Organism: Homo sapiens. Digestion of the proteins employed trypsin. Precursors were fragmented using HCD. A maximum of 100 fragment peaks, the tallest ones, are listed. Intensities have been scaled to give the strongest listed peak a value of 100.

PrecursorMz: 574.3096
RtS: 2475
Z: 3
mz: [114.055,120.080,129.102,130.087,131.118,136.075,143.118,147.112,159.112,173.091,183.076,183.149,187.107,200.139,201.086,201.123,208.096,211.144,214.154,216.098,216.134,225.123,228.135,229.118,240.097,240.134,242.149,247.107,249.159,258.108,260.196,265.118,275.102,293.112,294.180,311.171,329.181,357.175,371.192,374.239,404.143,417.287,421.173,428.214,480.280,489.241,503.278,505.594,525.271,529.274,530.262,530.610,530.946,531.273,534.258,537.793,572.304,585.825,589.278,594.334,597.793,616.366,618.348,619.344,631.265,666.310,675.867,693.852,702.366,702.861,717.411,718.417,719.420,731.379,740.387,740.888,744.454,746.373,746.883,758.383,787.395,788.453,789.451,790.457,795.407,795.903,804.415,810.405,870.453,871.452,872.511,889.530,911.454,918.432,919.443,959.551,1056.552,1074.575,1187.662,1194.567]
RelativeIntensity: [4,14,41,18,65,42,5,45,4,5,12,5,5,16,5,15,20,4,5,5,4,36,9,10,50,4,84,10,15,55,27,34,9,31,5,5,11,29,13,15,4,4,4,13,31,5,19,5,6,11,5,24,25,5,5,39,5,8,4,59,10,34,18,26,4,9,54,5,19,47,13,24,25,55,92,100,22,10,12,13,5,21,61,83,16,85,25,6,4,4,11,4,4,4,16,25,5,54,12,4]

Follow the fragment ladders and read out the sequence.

The precursor, m/z 574.3096 with charge state 3+, has neutral mass 1719.907 Da.

y ions, from the C-terminus, starting at water plus a proton (19.018):
y1 147.112: +128.094 = K
y2 260.196: +113.084 = L/I
y3 374.239: +114.043 = N
y4 503.278: +129.039 = E
y5 616.366: +113.088 = L/I
y6 744.454: +128.088 = K
y7 872.511: +128.057 = Q
y8 959.551: +87.040 = S
y9 1074.575: +115.024 = D
y10 1187.662: +113.087 = L/I
From the last y ion up to MH+: 533.25 = a gap of unknown composition

b fragments, read from the N-terminus, starting with one proton (1.007):
b2 242.149: +241.142 = a gap that may be L/I + Q (this step gives no order)
b3 371.192: +129.043 = E
b4 534.258: +163.066 = Y

Reading, N- to C-terminus: {241.142}EYLDSQKLENLK (unresolved stretches are given as masses). Each L may be isoleucine.

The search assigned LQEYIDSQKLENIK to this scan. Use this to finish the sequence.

LQ weighs 241.143, for the gap of 241.142.
Calculated mass 1719.904 Da; observed 1719.907 Da.

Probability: 0.99
Peak annotations:
129.102 y1-H2O
130.087 y1-NH3
136.075 Y immonium
147.112 y1
200.139 NI-CO internal
201.123 ID-CO internal
214.154 a2
216.098 SQ internal
225.123 b2-NH3
228.135 NI internal
229.118 ID internal
240.097 QE-H2O internal
242.149 b2
258.108 QE internal
260.196 y2
265.118 EY-CO internal
275.102 EY-H2O internal
293.112 EY internal
357.175 LEN internal
371.192 b3
374.239 y3
421.173 QEY internal
480.280 y8^2+
503.278 y4
529.274 y9-NH3^2+
534.258 b4
537.793 y9^2+
585.825 y10-NH3^2+
594.334 y10^2+
616.366 y5
675.867 y11^2+
731.379 y12-H2O^2+
740.387 y12^2+
740.888 y12^2+ iso1
744.454 y6
795.407 y13-H2O^2+
795.903 y13-NH3^2+
804.415 y13^2+
872.511 y7
959.551 y8
1074.575 y9
1187.662 y10